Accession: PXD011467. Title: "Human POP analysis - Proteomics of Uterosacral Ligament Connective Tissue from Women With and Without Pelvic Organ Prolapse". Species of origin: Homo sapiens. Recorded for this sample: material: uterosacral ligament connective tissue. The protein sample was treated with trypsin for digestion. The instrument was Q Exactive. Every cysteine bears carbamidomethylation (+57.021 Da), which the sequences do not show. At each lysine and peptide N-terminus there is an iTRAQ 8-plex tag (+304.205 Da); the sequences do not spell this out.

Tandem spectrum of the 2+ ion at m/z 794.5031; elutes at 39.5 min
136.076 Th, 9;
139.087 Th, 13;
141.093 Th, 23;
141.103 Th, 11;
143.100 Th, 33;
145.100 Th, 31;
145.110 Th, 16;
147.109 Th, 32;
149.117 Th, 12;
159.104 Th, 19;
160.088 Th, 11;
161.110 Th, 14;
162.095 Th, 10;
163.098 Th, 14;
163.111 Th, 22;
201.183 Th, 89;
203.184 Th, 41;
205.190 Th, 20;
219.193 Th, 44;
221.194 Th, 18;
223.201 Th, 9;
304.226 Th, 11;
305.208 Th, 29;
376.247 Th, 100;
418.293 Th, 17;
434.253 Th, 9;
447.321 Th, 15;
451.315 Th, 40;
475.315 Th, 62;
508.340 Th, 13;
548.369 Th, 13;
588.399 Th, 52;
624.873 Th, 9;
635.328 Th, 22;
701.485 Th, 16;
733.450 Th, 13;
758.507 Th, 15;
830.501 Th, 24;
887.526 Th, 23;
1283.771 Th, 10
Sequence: AVLLGPPGAGK
Confidence: confident, 99%
Other contenders: nothing close
Modified residues: only the fixed ones
Formula: C59[13C]14H126N18[15N]2O18
Calculated monoisotopic mass: 1586.9969 Da
Precursor mass error: -3.3 ppm
Intensity explained: 38%
Bonds covered: 8 of 10
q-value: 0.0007
Protein match: Adenylate kinase 2, mitochondrial (AK2, P54819)
Protein's organism: Homo sapiens
Precursor neutral mass: 1586.992 Da
Identified fragments:
136.076 Th, 9 [unknown];
139.087 Th, 13 [unknown];
141.093 Th, 23 [unknown];
141.103 Th, 11 [unknown];
143.100 Th, 33 [unknown];
145.100 Th, 31 [unknown];
145.110 Th, 16 [unknown];
147.109 Th, 32 [unknown];
149.117 Th, 12 [unknown];
159.104 Th, 19 [unknown];
160.088 Th, 11 [unknown];
161.110 Th, 14 [unknown];
162.095 Th, 10 [unknown];
163.098 Th, 14 [unknown];
163.111 Th, 22 [unknown];
201.183 Th, 89 [unknown];
203.184 Th, 41 [unknown];
205.190 Th, 20 [unknown];
219.193 Th, 44 [unknown];
221.194 Th, 18 [unknown];
223.201 Th, 9 [unknown];
304.226 Th, 11 [unknown];
305.208 Th, 29 [unknown];
376.247 Th, 100 [b1];
418.293 Th, 17 [unknown];
434.253 Th, 9 [unknown];
447.321 Th, 15 [a2];
451.315 Th, 40 [y1];
475.315 Th, 62 [b2];
508.340 Th, 13 [y2];
548.369 Th, 13 [unknown];
588.399 Th, 52 [b3];
624.873 Th, 9 [unknown];
635.328 Th, 22 [unknown];
701.485 Th, 16 [b4];
733.450 Th, 13 [y5];
758.507 Th, 15 [b5];
830.501 Th, 24 [y6];
887.526 Th, 23 [y7];
1283.771 Th, 10 [unknown]